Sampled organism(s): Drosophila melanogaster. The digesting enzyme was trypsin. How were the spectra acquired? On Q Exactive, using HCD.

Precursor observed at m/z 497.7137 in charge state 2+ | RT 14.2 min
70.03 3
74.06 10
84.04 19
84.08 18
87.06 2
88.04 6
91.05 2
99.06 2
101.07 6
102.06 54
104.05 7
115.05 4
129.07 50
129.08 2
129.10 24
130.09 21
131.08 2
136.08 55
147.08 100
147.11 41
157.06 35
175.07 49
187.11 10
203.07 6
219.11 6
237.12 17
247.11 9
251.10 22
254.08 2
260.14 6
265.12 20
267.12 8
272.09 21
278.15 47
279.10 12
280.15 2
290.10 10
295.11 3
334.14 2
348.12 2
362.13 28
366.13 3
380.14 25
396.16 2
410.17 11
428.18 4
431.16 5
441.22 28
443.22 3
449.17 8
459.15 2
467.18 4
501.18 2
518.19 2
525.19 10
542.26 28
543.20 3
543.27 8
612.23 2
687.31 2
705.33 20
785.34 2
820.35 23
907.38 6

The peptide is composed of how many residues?
It contains 8 residues.

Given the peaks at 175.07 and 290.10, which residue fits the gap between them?
The observed gap, 115.03, agrees with the residue mass of aspartate (D), 115.03.

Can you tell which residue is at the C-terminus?
K (lysine).

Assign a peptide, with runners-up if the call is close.
SSDYTYMK
Probability correct: 99%
Other contenders: n/a

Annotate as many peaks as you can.
  74.06 T immonium
  84.08 K-NH3 immonium
  88.04 D immonium
  104.05 M immonium
  129.10 y1-H2O
  130.09 y1-NH3
  136.08 Y immonium
  147.08 a2
  147.11 y1
  157.06 b2-H2O
  175.07 b2
  203.07 internal SD
  237.12 internal YT-CO
  247.11 internal YT-H2O
  251.10 internal DY-CO
  260.14 y2-H2O
  265.12 internal YT
  267.12 internal YM-CO
  272.09 b3-H2O
  278.15 y2
  279.10 internal DY
  290.10 b3
  295.11 internal YM
  348.12 internal SDY-H2O
  362.13 internal DYT-H2O
  366.13 internal SDY
  380.14 internal DYT
  396.16 internal TYM
  410.17 internal YTY-H2O
  428.18 internal YTY
  441.22 y3
  467.18 internal SDYT
  542.26 y4
  687.31 y5-H2O
  705.33 y5
  820.35 y6
  907.38 y7